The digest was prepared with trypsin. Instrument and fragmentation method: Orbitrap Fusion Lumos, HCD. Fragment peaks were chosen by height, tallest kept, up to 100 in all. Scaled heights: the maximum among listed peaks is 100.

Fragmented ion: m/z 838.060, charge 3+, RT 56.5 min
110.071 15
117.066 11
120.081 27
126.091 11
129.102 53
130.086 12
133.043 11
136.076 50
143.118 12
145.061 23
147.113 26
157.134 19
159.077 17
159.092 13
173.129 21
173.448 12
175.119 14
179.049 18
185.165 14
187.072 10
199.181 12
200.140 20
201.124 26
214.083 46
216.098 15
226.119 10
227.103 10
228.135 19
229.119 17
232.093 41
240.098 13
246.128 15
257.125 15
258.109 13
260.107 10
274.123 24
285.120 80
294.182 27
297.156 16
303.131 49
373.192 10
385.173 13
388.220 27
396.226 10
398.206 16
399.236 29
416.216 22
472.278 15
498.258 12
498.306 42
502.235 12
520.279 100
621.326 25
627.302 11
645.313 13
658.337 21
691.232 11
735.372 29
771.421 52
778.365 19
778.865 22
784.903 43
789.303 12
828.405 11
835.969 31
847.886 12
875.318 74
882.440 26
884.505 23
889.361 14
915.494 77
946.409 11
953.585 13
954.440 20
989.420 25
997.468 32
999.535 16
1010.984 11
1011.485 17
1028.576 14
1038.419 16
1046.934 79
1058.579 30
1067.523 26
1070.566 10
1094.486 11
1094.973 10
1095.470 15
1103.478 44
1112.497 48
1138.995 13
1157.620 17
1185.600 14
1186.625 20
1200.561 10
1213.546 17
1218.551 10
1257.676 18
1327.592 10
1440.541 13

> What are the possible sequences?
  GNKVVC(cam)IIDADNTDDFNTPEFK (prob. 99%)

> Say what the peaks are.
- 520.279: y4
- 129.102: y1-H2O
- 771.421: b7
- 1112.497: y9
- 498.306: b5
- 997.468: y8
- 399.236: b4
- 735.372: y6
- 120.081: imm. F
- 294.182: y2
- 882.440: y7
- 147.113: y1
- 621.326: y5
- 884.505: b8
- 658.337: b6
- 1213.546: y10
- 999.535: b9
- 1095.470: y9-NH3
- 1185.600: b11
- 502.235: internal C(cam)IID
- 130.086: y1-NH3
- 133.043: imm. C(cam)
- 1094.486: y9-H2O
- 1327.592: y11
- 1070.566: b10
- 373.192: internal VC(cam)I
Probably co-isolated: SGSAIDSISLHWDTYPSHC(cam)NTC(cam) (3+, m/z 836.69): b2 145.061, y1 179.049, b3 232.093, b4 303.131, b5 416.216, y5 691.232, y7 875.318, y11 1440.541